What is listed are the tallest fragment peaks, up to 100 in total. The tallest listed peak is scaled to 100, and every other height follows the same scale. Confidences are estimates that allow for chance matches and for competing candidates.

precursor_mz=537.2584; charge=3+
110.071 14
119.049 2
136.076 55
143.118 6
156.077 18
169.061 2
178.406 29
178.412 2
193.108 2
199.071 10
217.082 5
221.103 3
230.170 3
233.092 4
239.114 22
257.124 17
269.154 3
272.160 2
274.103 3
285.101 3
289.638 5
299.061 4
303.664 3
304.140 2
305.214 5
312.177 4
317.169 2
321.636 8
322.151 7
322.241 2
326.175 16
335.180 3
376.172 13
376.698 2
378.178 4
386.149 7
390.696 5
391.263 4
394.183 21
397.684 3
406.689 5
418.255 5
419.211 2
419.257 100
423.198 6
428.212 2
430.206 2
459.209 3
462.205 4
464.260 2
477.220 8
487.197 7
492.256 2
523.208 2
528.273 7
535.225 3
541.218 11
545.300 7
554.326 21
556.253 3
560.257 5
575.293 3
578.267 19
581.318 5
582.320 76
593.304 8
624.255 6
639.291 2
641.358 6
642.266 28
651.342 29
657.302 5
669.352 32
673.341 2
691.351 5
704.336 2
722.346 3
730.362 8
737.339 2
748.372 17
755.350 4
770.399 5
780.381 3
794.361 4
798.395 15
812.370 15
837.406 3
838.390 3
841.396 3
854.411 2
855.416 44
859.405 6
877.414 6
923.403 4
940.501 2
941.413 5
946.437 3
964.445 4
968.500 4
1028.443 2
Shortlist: {"(tmtpro)-NYSEGLTM(ox)HTH": "99%"}
Mods: a TMTpro tag on the N-terminus and oxidation on M8; Elemental formula: C62[13C]7H105N17[15N]2O23S; Calculated mass: 1608.7527 Da; Cleavages seen: 10 of 10; Protein: Protein transport protein Sec31A (SEC31A, O94979); Taxon: Homo sapiens
Fragment annotation:
110.071	imm(H)
136.076	imm(Y)
156.077	y1+
199.071	internal-SE-H2O
217.082	internal-SE
239.114	y2-H2O+
257.124	y2+
272.160	internal-GLT
274.103	internal-SEG
285.101	internal-M(ox)H
289.638	y5-CH4SO++
305.214	whole tag
321.636	y5++
376.172	y3-H2O+
378.178	y6++
386.149	internal-TM(ox)H
391.263	a1+
394.183	y3+
397.684	y7-H2O++
406.689	y7++
419.257	b1+
462.205	y8-H2O++
477.220	y4-CH4SO+
487.197	internal-TM(ox)HT
523.208	y4-H2O+
541.218	y4+
554.326	a2+
578.267	y5-CH4SO+
582.320	b2+
624.255	y5-H2O+
641.358	a3+
642.266	y5+
651.342	b3-H2O+
669.352	b3+
691.351	y6-CH4SO+
737.339	y6-H2O+
748.372	y7-CH4SO+
755.350	y6+
770.399	a4+
780.381	b4-H2O+
794.361	y7-H2O+
798.395	b4+
812.370	y7+
837.406	b5-H2O+
838.390	b5-NH3+
855.416	b5+
877.414	y8-CH4SO+
923.403	y8-H2O+
940.501	a6+
941.413	y8+
964.445	y9-CH4SO+
968.500	b6+
1028.443	y9+

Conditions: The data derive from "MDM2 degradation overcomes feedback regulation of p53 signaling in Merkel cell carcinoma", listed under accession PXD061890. Sample source (organism): Homo sapiens. Proteolytic enzyme: trypsin. How were the spectra acquired? On Orbitrap Fusion Lumos, using HCD.